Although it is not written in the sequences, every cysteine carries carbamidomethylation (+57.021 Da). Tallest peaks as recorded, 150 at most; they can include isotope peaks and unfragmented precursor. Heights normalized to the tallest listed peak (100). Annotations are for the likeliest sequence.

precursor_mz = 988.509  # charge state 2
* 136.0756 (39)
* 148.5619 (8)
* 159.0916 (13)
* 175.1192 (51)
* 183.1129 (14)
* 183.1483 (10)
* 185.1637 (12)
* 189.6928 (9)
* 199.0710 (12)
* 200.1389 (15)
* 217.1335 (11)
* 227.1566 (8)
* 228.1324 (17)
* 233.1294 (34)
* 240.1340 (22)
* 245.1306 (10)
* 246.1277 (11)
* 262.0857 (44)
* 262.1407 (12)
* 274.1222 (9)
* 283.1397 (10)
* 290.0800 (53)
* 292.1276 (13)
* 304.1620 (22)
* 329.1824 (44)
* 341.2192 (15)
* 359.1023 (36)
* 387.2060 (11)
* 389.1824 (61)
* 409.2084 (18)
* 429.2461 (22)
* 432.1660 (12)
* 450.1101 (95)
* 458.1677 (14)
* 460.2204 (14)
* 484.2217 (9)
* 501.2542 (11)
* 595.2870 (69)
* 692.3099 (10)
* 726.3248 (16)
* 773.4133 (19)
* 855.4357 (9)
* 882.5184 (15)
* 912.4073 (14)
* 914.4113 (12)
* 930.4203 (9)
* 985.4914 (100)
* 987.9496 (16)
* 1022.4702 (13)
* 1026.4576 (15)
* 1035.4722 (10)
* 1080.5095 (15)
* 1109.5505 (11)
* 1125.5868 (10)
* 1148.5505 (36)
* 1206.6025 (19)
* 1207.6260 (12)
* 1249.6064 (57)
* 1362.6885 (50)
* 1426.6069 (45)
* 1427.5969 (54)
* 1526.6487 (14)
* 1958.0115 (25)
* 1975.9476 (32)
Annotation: y1 +R 175.1192, y2 +E 304.1620, y6 773.4133, y8 +PD 985.4914, y9 +Y 1148.5505, y10 +T 1249.6064, y11 +L 1362.6885, b2 +QV 228.1324, b3 +L 341.2192, b4 +C 501.2542, b4-NH3 484.2217, a2 200.1389, internal LCL 387.2060, imm Y 136.0756
Call: QVLCLLTYPDLLQDER, almost certain, 99%
Molecular formula: C87H142N22O28S | Bond coverage: 10 of 15 | Precursor neutral mass: 1975.003 Da

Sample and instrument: The sample material stems from Nematostella vectensis. The study compares proteomes, especially toxin abundances, across life stages of the sea anemone Nematostella vectensis. Unfertilized eggs (4 replicates) were re-run separately from other stages to avoid carry-over of abundant adult toxins, and one adult female sample was re-run for comparability with the earlier dataset. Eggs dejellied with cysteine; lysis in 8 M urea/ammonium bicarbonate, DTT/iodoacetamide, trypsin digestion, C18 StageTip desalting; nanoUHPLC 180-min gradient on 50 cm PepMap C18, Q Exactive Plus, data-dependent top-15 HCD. Proteolysis: trypsin. Charge deconvolution was applied to those fragments whose charge was readable.